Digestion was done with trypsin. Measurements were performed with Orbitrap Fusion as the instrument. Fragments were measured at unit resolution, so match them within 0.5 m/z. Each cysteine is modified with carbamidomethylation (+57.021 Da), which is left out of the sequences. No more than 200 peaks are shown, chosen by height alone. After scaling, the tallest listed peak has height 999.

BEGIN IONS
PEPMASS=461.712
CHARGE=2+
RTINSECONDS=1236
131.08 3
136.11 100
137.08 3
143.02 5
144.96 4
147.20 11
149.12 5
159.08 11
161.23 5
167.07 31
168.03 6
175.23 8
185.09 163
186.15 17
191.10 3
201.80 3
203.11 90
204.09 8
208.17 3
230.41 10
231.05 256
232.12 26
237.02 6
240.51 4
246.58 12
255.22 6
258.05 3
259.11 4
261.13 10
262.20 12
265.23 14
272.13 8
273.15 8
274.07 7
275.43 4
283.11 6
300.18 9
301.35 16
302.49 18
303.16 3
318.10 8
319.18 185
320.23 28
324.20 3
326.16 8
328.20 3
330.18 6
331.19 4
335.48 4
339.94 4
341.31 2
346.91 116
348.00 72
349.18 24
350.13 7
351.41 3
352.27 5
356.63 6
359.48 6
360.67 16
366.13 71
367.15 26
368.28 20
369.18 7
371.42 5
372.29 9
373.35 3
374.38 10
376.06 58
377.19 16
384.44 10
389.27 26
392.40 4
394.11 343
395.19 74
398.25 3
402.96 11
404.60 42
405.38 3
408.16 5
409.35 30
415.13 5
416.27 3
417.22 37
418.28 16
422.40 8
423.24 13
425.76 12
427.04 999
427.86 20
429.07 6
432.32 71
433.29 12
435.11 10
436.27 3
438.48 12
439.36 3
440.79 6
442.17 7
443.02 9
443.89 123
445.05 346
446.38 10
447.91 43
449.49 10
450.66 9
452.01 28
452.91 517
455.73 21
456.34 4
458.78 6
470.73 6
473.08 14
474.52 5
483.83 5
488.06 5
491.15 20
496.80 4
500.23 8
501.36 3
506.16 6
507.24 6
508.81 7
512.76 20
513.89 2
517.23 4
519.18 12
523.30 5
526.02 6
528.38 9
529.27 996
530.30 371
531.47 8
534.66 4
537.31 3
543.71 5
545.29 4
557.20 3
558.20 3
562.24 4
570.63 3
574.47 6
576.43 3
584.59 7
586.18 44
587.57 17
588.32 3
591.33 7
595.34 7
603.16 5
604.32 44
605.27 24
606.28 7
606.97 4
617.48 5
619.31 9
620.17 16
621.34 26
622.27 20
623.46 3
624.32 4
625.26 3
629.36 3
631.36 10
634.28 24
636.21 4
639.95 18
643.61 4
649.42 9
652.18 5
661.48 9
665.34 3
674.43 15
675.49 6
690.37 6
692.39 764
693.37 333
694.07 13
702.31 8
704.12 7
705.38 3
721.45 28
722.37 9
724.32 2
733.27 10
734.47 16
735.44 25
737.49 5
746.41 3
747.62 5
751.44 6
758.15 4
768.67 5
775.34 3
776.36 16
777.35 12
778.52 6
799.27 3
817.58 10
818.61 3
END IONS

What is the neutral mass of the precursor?
Applying (m/z − 1.00728) × 2 yields 921.409 Da.

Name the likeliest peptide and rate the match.
1) DDYPIGDK (confident, 99%)

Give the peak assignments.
[(136.11, "immonium Y"), (203.11, "a2+"), (231.05, "b2+"), (319.18, "y3+"), (346.91, "y6++"), (366.13, "a3+"), (376.06, "b3-H2O+"), (377.19, "b3-H2O+ 13C"), (394.11, "b3+"), (395.19, "b3+ 13C"), (432.32, "y4+"), (433.29, "y4+ 13C"), (452.91, "parent-H2O++"), (491.15, "b4+"), (529.27, "y5+"), (530.30, "y5+ 13C"), (586.18, "b5-H2O+"), (604.32, "b5+"), (692.39, "y6+"), (693.37, "y6+ 13C")]

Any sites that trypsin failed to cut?
No missed sites.

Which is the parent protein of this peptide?
Diol dehydratase small subunit (pduE, A0AAC9QT38), residues 37 to 44.

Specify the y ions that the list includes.
y3, y4, y5 and y6.

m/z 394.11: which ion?
What appears at m/z 394.11 is b3+, namely the first 3 residues (DDY), charge 1+.